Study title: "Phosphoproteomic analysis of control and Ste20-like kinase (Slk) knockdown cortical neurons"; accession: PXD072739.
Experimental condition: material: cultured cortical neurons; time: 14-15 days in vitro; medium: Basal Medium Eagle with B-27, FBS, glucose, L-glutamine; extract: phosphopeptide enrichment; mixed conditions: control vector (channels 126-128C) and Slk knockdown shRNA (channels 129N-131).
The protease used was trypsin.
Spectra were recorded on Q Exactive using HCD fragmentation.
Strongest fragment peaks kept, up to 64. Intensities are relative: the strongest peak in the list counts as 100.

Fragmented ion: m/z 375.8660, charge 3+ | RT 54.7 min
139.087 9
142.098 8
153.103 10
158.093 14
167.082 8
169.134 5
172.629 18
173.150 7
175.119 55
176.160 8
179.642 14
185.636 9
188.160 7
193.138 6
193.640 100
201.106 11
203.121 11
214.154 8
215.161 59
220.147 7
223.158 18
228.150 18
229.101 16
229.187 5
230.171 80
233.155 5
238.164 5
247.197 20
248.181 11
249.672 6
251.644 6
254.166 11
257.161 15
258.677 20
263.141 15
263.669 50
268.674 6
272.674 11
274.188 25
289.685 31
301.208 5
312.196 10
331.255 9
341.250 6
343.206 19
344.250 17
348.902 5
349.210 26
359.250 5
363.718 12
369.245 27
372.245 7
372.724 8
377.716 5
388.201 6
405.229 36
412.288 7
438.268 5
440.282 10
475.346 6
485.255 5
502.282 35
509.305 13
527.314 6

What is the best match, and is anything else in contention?
(+229.16)-RAS(+79.97)PMVR
Certainty: 99%

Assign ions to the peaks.
ion	m/z
y1-NH3	158.093
y1	175.119
b1++	193.640
tag ion	230.171
y4++	251.644
y2-NH3	257.161
b3-H3PO4++	263.669
y2	274.188
b4-H3PO4++	312.196
p-H3PO4+++	343.206
b5-H3PO4++	377.716
y3-NH3	388.201
y3	405.229
b2-NH3	440.282
y4-NH3	485.255
y4	502.282

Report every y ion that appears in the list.
y1, y2, y3 and y4.

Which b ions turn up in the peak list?
b1.